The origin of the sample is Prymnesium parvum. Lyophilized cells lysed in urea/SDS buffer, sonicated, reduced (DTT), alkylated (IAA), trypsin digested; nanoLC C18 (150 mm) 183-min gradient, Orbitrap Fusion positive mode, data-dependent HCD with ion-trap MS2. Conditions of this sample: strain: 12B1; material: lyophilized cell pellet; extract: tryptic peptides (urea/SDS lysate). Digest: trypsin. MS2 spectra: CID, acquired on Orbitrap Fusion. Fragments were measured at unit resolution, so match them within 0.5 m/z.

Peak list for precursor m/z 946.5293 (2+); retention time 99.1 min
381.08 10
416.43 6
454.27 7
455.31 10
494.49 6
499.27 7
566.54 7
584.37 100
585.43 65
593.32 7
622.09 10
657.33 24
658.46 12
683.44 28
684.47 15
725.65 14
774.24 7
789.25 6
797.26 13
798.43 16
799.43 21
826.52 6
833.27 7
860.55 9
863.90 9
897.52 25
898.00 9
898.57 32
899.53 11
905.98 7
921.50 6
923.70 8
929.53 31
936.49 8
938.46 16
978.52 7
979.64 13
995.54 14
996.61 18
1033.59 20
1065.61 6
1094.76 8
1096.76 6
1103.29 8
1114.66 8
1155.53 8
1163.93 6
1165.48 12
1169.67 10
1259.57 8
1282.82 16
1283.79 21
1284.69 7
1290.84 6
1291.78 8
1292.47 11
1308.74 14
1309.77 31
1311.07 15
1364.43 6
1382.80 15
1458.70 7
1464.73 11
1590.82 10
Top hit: LLANVVNDGVVDVPALQR
Estimated confidence: 90%
Mods: none | Formula: C83H142N24O26 | Calculated mass: 1891.0527 Da | Mass error: -4.6 ppm | Matched intensity: 34% | Backbone bonds with an ion: 7 of 17 | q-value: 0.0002 | Protein match: Phospholipid-transporting ATPase (AB1Y20_008206, A0AB34IU81) | Residues: 228-245 | Neutral mass: 1891.044 Da | Order taken from the database: L1-V6, N7-G9, P14-A15, L16-R18
Fragment assignments:
416.43 → y3
499.27 → y9^2
584.37 → y5
593.32 → b6-17
683.44 → y6
684.47 → y6 isotope
798.43 → y7
897.52 → y8
979.64 → y9-17
995.54 → b10
996.61 → y9
1094.76 → b11
1282.82 → y12
1290.84 → b13-18
1291.78 → b13-17
1308.74 → b13
1458.70 → b15-18